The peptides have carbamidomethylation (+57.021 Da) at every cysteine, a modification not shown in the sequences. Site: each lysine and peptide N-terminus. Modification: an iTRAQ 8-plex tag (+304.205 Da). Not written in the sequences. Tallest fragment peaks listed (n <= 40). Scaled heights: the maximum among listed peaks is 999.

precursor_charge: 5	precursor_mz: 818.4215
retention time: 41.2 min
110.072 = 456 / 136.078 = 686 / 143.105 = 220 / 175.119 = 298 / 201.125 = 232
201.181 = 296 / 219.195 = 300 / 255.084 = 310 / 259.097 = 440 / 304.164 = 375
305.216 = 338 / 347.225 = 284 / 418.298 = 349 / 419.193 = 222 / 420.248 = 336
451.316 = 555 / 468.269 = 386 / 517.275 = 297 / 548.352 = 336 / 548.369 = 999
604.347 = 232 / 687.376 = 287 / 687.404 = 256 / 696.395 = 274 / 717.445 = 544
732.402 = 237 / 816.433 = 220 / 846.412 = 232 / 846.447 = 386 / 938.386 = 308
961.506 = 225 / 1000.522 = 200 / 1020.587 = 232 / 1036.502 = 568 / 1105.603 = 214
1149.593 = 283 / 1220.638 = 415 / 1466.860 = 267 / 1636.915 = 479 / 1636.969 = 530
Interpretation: YLDSSNQWLVRPVLETHGWDHDVGYEGLNVER - 90%
PTMs: only the fixed ones | Matched intensity: 30% | Backbone bonds with an ion: 8 of 31 | Observed mass: 4087.071 Da | Stretches of unproven order: L2-D3, S4-V23, G24-Y25, G27-L28, N29-V30
Assigned peaks:
m/z 110.072: imm. H
m/z 136.078: imm. Y
m/z 175.119: y1
m/z 304.164: y2
m/z 305.216: whole tag
m/z 468.269: b1
m/z 517.275: y4
m/z 687.376: y6
m/z 696.395: b3
m/z 816.433: y7
m/z 1036.502: y9

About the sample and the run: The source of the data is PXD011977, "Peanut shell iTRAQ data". Organism of origin: Arachis hypogaea. Experimental condition: run type: fraction series; material: shell; extract: high-pH reversed-phase peptide fraction; itraq channels: mixed treatment conditions. Protein cleavage by trypsin. The spectra were recorded on TripleTOF 5600.